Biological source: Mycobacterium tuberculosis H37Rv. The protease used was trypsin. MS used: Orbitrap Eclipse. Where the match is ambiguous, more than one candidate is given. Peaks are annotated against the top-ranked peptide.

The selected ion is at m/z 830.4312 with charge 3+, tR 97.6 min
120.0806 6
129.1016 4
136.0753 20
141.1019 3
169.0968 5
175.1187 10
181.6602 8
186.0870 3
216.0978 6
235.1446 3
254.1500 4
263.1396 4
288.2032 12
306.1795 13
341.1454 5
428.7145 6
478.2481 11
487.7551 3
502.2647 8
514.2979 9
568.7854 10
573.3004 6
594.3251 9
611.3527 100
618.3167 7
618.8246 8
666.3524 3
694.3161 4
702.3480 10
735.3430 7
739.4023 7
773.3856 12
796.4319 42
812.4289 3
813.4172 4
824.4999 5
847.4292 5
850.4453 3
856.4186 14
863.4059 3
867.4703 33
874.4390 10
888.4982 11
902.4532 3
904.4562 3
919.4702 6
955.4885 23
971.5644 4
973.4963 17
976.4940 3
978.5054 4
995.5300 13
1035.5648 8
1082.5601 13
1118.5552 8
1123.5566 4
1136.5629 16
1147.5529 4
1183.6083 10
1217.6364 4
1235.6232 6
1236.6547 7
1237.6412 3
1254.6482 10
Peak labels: {"y1": 175.1187, "y2": 288.2032, "y4": 514.2979, "y5": 611.3527, "y5^2": 306.1795, "y6": 739.4023, "y7": 796.4319, "y8": 867.4703, "y9": 995.5300, "y10": 1082.5601, "y11": 1183.6083, "y12": 1254.6482, "b2": 169.0968, "b5": 502.2647, "b6": 573.3004, "b7": 702.3480, "b8": 773.3856, "b9": 874.4390, "b10": 973.4963, "b11": 1136.5629, "b12": 1235.6232, "y5-NH3": 594.3251, "y8-NH3": 850.4453, "y9-NH3": 978.5054, "y12-H2O^2": 618.8246, "b9-H2O": 856.4186, "b10-H2O": 955.4885, "b11-H2O": 1118.5552, "b12-H2O": 1217.6364, "a2": 141.1019, "int(GQ)": 186.0870, "int(SQ)": 216.0978, "int(VY-CO)": 235.1446, "int(VY)": 263.1396, "imm. Y": 136.0753}
Leading candidate: PAYGLAEATVYVATSQAGQPPEIR (99%)
Modified residues: none
Formula: C111H173N29O36
Intensity explained: 75%
Protein's organism: Mycobacterium tuberculosis
Neutral mass: 2488.272 Da
Order not fixed by the main ion series: P1-A2, Y3-L5, P21-E22